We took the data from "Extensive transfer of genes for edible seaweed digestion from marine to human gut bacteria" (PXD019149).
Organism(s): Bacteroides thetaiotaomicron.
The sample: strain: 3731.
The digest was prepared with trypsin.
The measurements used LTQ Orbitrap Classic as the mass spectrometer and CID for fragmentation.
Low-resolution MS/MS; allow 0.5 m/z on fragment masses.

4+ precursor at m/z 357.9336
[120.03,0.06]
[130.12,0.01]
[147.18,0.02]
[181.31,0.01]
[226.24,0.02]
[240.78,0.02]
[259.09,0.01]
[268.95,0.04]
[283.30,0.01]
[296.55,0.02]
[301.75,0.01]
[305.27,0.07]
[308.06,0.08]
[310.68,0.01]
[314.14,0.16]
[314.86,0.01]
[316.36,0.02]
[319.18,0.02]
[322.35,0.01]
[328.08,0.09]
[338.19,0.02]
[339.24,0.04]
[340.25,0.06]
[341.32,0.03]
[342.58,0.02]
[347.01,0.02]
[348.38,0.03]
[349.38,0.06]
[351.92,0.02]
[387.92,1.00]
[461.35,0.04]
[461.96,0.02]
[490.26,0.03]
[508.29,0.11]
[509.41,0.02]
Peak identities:
387.92: y7^2
461.35: y8^2
308.06: y8^3
508.29: b4
328.08: b5^2
490.26: b4-18
120.03: imm F
509.41: b4 M+1
Leading candidate: KYDTFGDDALKR
Match probability: 85%
Close rivals: other (15%)
Modifications: none
Calculated monoisotopic mass: 1427.7045 Da
Share of listed intensity explained: 65%
Bond coverage: 2 of 11